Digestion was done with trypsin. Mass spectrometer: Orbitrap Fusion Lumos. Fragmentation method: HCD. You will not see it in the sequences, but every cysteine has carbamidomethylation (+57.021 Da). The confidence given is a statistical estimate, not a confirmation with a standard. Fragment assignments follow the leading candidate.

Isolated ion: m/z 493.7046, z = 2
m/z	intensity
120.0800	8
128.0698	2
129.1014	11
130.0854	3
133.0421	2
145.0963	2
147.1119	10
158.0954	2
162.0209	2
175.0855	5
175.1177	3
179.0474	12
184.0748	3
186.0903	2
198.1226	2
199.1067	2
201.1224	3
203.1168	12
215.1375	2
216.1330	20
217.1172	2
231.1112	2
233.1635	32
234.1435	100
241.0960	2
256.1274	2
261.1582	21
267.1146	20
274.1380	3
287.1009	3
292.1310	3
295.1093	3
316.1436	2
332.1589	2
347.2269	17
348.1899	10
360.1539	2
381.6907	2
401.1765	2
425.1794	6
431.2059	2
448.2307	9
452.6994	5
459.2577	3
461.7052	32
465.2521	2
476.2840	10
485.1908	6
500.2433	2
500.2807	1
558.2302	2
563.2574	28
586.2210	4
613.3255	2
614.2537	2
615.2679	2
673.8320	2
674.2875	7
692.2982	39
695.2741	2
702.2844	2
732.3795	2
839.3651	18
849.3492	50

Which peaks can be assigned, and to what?
179.0474 y1, 292.1310 y2, 448.2307 y3, 563.2574 y4, 692.2982 y5, 839.3651 y6, 295.1093 b2, 695.2741 b5, 431.2059 y3-NH3, 674.2875 y5-H2O, 231.1112 b2-CH4SO, 360.1539 b3-CH4SO, 267.1146 a2, 461.7052 parent-CH4SO²⁺, 485.1908 parent-NH3²⁺, 401.1765 int EDR, 120.0800 imm(F), 133.0421 imm(C(cam))

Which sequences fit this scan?
M[+15.9949]FEDRLC
Match probability: 99%

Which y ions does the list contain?
y1, y2, y3, y4, y5 and y6.

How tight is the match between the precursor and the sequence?
Error -5.2 ppm vs. calculated m/z 493.7071.